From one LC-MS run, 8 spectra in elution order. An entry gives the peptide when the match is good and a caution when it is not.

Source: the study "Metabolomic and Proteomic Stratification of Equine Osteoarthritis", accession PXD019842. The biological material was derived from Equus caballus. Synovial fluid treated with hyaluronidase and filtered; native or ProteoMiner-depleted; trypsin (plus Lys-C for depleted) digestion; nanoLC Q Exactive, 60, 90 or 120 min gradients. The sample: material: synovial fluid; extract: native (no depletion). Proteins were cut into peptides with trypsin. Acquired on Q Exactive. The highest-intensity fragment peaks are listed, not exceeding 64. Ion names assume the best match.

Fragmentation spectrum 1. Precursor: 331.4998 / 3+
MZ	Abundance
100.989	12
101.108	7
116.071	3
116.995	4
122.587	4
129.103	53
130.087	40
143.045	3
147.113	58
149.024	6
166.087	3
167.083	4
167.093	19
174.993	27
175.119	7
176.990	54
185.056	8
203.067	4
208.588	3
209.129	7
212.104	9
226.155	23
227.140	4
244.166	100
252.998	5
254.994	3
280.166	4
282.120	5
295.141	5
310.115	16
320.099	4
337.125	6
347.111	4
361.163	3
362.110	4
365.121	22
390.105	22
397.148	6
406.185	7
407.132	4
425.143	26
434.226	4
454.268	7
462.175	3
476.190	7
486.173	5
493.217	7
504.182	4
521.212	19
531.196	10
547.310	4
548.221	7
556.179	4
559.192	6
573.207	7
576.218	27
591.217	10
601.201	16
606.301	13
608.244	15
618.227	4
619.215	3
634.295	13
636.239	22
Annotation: y_1 +K = 147.11, y_2 +P = 244.17, y_2^2 = 122.59, b_3 +(+57.02)-DDH = 425.14, b_5 +PN = 636.24, y_1-18 = 129.10, y_1-17 = 130.09, y_2-18 = 226.16, y_2-17 = 227.14, y_4-17 = 454.27, b_3-18 = 407.13, b_4-18 = 504.18, b_5-18 = 618.23, b_5-17 = 619.22, a_3 = 397.15, a_5 = 608.24, immonium K = 101.11
Best match: (+57.02)-DDHPNLPK [less likely, 35%]; else DDH(+57.02)PNLPK [less likely, 25%]; else DD(+57.02)HPNLPK [less likely, 5%]
The peaks do not settle the modification site.
Precursor neutral mass: 991.478 Da

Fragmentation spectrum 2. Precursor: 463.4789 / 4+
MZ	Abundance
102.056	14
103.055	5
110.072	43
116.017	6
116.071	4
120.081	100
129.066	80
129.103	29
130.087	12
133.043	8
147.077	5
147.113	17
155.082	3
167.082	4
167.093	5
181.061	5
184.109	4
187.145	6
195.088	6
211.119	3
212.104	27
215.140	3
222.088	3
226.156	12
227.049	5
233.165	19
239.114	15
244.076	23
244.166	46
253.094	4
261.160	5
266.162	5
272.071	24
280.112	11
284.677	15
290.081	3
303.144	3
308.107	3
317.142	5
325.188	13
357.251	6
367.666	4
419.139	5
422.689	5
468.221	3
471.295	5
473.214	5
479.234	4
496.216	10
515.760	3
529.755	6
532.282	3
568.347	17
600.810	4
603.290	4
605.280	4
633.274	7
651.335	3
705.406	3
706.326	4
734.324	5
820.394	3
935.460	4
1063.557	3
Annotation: y_1 +K = 147.11, y_2 +P = 244.17, y_3 +L = 357.25, y_4 +N = 471.30, y_5 +P = 568.35, y_5^2 = 284.68, y_6 +H = 705.41, y_8 +DD = 935.46, y_9 +K = 1063.56, y_9^2 = 532.28, y_10^2 +H = 600.81, y_11^2 +T = 651.34, b_2 +EC(+57.02) = 290.08, y_1-18 = 129.10, y_1-17 = 130.09, y_2-18 = 226.16, b_2-18 = 272.07, b_3-18 = 419.14, b_5-18 = 633.27, a_1 = 102.06, int PN-28 = 184.11, int LT-28 = 187.15, int TH-28 = 211.12, int PN = 212.10, int LT = 215.14, int FL-28 = 233.17, int TH = 239.11, int DH = 253.09, int FL = 261.16, int HK = 266.16, int C(+57.02)F-28 = 280.11, int C(+57.02)F = 308.11, int PNL = 325.19, int HKDD = 496.22, immonium H = 110.07, immonium F = 120.08, immonium C(cam) = 133.04
Best match: EC(+57.02)FLTHKDDHPNLPK [almost certain, 99%]
Formula: C81H123N23O25S | Precursor mass error: +4.5 ppm | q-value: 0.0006 | Precursor neutral mass: 1849.886 Da

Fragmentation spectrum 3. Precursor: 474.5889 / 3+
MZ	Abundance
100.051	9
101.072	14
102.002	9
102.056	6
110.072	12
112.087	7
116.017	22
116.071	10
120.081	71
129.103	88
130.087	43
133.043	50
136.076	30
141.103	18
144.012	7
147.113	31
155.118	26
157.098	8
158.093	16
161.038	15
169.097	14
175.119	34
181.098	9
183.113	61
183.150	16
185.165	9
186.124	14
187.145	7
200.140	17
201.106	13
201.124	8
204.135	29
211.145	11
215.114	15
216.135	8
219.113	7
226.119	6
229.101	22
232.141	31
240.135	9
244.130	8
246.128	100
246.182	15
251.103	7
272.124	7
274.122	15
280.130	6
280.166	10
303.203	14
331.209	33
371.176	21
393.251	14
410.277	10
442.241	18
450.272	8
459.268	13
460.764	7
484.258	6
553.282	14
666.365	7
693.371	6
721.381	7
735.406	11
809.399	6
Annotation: y_1 +K = 147.11, y_2 +V = 246.18, y_3 +F = 393.25, y_7 = 735.41, y_8^2 +K(+57.02) = 460.76, b_2 +C(+57.02)L = 274.12, y_1-18 = 129.10, y_1-17 = 130.09, a_1 = 133.04, a_2 = 246.13, int GDV = 272.12, immonium E = 102.06, immonium F = 120.08
Best match: C(+57.02)LVEK(+57.02)GDVAFVK [about even, 55%]; else C(+57.02)LVEKGD(+57.02)VAFVK [less likely, 15%]
The peaks do not settle the modification site.
Precursor neutral mass: 1420.745 Da

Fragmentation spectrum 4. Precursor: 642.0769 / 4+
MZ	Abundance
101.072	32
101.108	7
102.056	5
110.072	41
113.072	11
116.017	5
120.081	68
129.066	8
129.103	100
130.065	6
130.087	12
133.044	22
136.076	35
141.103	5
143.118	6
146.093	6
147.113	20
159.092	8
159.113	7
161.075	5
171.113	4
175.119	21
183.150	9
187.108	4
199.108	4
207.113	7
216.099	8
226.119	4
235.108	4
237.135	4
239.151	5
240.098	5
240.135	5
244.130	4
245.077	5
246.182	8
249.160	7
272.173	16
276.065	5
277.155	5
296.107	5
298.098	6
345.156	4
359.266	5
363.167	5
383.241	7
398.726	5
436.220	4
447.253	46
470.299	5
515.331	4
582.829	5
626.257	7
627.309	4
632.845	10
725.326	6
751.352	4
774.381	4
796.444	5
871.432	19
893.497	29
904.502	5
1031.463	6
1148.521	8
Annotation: y_1 +R = 175.12, y_5 = 515.33, y_7 +SH(+57.02) = 796.44, y_7^2 = 398.73, y_8 +P = 893.50, y_8^2 = 447.25, y_11^2 +ASI = 582.83, b_2-17 = 199.11, a_1 = 101.11, immonium E = 102.06, immonium H = 110.07, immonium C(cam) = 133.04, immonium Y = 136.08
Best match: KSVDEYKDC(+57.02)YLASIPSH(+57.02)AVVAR [about even, 40%]
Precursor neutral mass: 2564.278 Da

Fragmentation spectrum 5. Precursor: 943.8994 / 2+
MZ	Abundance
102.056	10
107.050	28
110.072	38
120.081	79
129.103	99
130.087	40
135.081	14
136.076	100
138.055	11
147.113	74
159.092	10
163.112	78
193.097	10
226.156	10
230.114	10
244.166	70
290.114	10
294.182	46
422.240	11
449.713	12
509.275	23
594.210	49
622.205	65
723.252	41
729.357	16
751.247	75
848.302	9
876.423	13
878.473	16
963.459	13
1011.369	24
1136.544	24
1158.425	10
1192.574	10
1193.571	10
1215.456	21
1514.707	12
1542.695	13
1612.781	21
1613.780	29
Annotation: y_1 +K = 147.11, y_2 +F = 294.18, y_4 +GA = 422.24, y_5 +S = 509.28, y_7 +GY = 729.36, y_8 +F = 876.42, y_10 +PY = 1136.54, y_11 +G = 1193.57, b_7 = 751.25, b_8 +P = 848.30, b_9 +Y = 1011.37, b_10 +F = 1158.43, b_11 +G = 1215.46, y_1-18 = 129.10, y_1-17 = 130.09, a_7 = 723.25, immonium F = 120.08, immonium Y = 136.08
Best match: C(+57.02)AC(+57.02)SSQGPYFGYSGAFK [more likely than not, 75%]
Precursor neutral mass: 1885.784 Da

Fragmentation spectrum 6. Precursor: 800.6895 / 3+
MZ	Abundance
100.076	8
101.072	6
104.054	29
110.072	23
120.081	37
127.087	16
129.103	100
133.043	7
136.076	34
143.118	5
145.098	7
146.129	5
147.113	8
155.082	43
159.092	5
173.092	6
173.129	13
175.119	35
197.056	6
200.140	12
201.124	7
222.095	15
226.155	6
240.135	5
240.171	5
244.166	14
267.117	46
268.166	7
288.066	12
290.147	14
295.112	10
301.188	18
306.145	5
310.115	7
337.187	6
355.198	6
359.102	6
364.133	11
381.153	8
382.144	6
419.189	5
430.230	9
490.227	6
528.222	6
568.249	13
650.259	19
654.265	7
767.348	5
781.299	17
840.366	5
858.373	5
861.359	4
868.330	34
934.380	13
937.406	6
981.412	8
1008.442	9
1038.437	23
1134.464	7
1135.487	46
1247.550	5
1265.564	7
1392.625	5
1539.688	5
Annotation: y_1 +R = 175.12, y_2 +D = 290.15, y_3 +E = 419.19, y_4 +A = 490.23, y_5 +C(+57.02) = 650.26, y_6 +M = 781.30, y_7 +S = 868.33, y_8 +L = 981.41, y_9 +G = 1038.44, y_10 +P = 1135.49, y_10^2 = 568.25, y_13 +GSL = 1392.63, y_14 +F = 1539.69, b_2 +MY = 295.11, b_3 +S = 382.14, b_8 = 861.36, b_12 = 1265.56, b_3-18 = 364.13, b_11-18 = 1134.46, b_12-18 = 1247.55, a_2 = 267.12, int PG-28 = 127.09, int PG = 155.08, int SL-28 = 173.13, int SL = 201.12, int LPG = 268.17, int N(+0.98)GH = 310.12, int GSLP = 355.20, int N(+0.98)GHA = 381.15, immonium M = 104.05, immonium H = 110.07, immonium F = 120.08, immonium C(cam) = 133.04, immonium Y = 136.08
Best match: MYSVN(+0.98)GHAFGSLPGLSMC(+57.02)AEDR [highly likely, 90%]
Formula: C101H154N28O34S3 | Precursor mass error: +5.1 ppm | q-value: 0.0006 | Protein: Ceruloplasmin (CP, F6PQ46) | Residues: 258-279 | Precursor neutral mass: 2399.047 Da

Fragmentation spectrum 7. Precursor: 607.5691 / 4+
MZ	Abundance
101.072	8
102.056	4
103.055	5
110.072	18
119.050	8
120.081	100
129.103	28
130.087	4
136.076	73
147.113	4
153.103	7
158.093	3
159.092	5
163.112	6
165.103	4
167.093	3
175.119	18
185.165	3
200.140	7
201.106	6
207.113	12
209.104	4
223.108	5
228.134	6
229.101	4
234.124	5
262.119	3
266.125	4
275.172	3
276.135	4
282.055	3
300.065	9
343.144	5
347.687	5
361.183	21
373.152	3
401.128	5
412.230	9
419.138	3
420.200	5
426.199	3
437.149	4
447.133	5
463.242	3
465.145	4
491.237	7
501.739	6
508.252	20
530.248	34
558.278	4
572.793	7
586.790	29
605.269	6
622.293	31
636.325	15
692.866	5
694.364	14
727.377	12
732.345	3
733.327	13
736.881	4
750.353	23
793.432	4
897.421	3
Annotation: y_1 +K = 147.11, y_3 +AG = 275.17, y_4 +H = 412.23, y_7 +GPQ = 694.36, y_7^2 = 347.69, y_8 +V = 793.43, b_8^2 = 530.25, b_9^2 +L = 586.79, b_10^2 +V = 636.33, b_11^2 +L = 692.87, y_1-18 = 129.10, y_1-17 = 130.09, b_12-18^2 = 727.38, int HAG = 266.13, int WAD = 373.15, int GPQH = 420.20, int PQHAG = 491.24, immonium Q = 101.07, immonium H = 110.07, immonium Y = 136.08, immonium W = 159.09
Best match: AQH(+57.02)RHWADLVLSYVGPQHAGK [less likely, 15%]; else AQHRH(+57.02)WADLVLSYVGPQHAGK [less likely, 15%]
The peaks do not settle the modification site.
Precursor neutral mass: 2426.247 Da

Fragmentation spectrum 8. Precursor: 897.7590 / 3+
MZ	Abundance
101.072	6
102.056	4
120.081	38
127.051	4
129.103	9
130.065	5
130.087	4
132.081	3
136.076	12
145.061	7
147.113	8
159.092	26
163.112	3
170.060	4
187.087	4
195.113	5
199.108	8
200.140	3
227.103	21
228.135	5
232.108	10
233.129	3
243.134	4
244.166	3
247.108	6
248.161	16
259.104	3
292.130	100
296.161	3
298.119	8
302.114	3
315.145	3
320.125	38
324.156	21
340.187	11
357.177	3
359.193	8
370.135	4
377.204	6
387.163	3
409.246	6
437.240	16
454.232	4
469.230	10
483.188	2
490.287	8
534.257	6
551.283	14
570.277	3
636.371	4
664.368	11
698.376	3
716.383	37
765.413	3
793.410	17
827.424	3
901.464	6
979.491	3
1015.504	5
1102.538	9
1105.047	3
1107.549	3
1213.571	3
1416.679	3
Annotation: y_1 +K = 147.11, y_2 +T = 248.16, y_3 +E = 377.20, y_4 +L = 490.29, y_6 +PE = 716.38, y_8 +GQ = 901.46, y_9 +N = 1015.50, y_10 +S = 1102.54, y_12 +WQ = 1416.68, y_19^2 = 1105.05, b_2 +(+57.02)-DF = 320.13, b_3 +Y = 483.19, y_1-18 = 129.10, y_1-17 = 130.09, y_3-18 = 359.19, y_6-18 = 698.38, y_11-17 = 1213.57, b_2-18 = 302.11, a_1 = 145.06, a_2 = 292.13, int PP = 195.11, int PE-28 = 199.11, int IN-28 = 200.14, int PE = 227.10, int IN = 228.14, int EI = 243.13, int SNG = 259.10, int WQ = 315.15, int PPE = 324.16, int PEI = 340.19, int EIN = 357.18, int QSNG = 387.16, int PPEI = 437.24, int PEIN = 454.23, int PELE = 469.23, int PPEIN = 551.28, int PELET = 570.28, int PPEINI = 664.37, immonium Q = 101.07, immonium E = 102.06, immonium F = 120.08, immonium Y = 136.08, immonium W = 159.09
Best match: (+57.02)-DFYPPEINIEWQSNGQPELETK [about even, 60%]; else D(+57.02)FYPPEINIEWQSNGQPELETK [less likely, 10%]
The peaks do not settle the modification site.
Precursor neutral mass: 2690.255 Da